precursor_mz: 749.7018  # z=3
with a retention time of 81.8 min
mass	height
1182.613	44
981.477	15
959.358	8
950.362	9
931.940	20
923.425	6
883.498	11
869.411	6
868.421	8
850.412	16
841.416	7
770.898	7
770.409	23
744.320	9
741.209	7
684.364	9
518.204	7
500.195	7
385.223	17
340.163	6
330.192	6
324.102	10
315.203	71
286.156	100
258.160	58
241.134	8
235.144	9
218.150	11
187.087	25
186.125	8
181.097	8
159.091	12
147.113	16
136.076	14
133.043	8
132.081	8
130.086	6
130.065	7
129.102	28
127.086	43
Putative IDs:
#1 VWVYC[Carbamidomethyl]GN[Deamidated]GKPSDLGGNNLPAK (95%)
Modifications: carbamidomethylation on C5 and deamidation on N7
Formula: C99H151N27O31S
Theoretical neutral mass: 2246.0790 Da
Mass error: +2.0 ppm
Organism: Mycobacterium tuberculosis
Measured neutral mass: 2246.084 Da
Residues the ladder does not order: V1-W2, C5-N7, G8-K9, P10-D12, G14-L18
Matched peaks: y1-H2O+ (129.102) | y1-NH3+ (130.086) | imm C(cam) (133.043) | imm Y (136.076) | y1+ (147.113) | imm W (159.091) | internal GK (186.125) | y2+ (218.150) | a2+ (258.160) | b2+ (286.156) | y3+ (315.203) | internal YC[Carbamidomethyl] (324.102) | b3+ (385.223) | y14++ (684.364) | y8+ (770.409) | y17++ (850.412) | y9+ (883.498) | y18-NH3++ (923.425) | y18++ (931.940) | y19++ (981.477) | y12+ (1182.613)

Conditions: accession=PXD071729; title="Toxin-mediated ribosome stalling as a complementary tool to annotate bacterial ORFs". Species of origin: Mycobacterium tuberculosis H37Rv. The protease used was trypsin. Instrument used: Orbitrap Eclipse.